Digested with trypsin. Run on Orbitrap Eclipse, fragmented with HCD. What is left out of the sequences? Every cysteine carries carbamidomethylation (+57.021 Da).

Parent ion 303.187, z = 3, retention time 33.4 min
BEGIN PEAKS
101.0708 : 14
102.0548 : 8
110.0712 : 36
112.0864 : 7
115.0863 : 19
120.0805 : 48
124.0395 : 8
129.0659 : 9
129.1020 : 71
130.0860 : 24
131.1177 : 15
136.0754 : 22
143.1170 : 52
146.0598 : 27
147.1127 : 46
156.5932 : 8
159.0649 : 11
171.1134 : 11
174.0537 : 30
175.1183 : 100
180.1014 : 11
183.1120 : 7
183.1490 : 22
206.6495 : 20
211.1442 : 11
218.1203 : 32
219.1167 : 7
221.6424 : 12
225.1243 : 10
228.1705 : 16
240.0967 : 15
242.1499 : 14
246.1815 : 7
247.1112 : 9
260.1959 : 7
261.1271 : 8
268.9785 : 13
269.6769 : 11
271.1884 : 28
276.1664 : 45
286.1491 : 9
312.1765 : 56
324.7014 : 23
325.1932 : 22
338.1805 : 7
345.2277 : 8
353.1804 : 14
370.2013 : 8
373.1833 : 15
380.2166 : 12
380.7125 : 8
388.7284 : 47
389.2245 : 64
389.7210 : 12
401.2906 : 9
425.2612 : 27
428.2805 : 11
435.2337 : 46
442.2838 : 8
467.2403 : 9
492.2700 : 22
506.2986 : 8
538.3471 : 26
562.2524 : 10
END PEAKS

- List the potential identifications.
  1) LQQLLHR 99%

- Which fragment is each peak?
  101.0708: imm(Q), 110.0712: imm(H), 112.0864: imm(R-NH3), 156.5932: y2 2+, 175.1183: y1, 225.1243: b2-NH3, 242.1499: b2, 269.6769: y4 2+, 312.1765: y2, 325.1932: y5-NH3 2+, 353.1804: b3-NH3, 370.2013: b3, 389.2245: y6-NH3 2+, 425.2612: y3, 538.3471: y4

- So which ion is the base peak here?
  m/z 175.1183 corresponds to y1, i.e. the last residue (R), charge 1+.

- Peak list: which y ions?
  y1, y2, y3 and y4.